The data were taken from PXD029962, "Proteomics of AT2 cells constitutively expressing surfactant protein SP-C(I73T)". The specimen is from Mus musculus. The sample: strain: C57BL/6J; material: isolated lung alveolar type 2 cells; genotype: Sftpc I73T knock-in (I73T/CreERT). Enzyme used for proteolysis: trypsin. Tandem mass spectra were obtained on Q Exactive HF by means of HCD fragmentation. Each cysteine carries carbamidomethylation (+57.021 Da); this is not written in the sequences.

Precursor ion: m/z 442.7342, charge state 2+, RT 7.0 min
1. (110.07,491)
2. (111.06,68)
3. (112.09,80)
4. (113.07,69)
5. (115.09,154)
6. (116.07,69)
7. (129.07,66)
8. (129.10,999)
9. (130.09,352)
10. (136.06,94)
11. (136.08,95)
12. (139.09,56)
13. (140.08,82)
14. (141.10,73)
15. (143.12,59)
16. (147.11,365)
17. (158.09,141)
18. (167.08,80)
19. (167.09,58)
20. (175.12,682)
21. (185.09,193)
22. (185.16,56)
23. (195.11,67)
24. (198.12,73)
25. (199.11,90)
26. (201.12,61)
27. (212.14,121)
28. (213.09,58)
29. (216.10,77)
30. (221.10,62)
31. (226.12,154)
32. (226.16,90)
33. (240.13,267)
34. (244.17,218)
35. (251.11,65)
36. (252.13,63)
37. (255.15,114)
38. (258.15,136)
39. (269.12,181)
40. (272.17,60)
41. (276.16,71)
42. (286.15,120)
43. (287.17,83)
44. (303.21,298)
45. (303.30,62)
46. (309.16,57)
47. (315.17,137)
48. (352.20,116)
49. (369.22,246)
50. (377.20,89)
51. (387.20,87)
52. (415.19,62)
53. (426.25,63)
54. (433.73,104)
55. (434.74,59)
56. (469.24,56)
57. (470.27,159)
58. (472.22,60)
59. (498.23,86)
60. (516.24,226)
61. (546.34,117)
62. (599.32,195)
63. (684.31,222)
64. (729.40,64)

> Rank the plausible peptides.
ERETPPR, 99%

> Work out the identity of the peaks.
175.12 = y1, 272.17 = y2, 369.22 = y3, 470.27 = y4, 599.32 = y5, 286.15 = b2, 415.19 = b3, 516.24 = b4, 158.09 = y1-NH3, 255.15 = y2-NH3, 352.20 = y3-NH3, 269.12 = b2-NH3, 498.23 = b4-H2O, 387.20 = a3, 433.73 = prec-H2O^2, 112.09 = imm R-NH3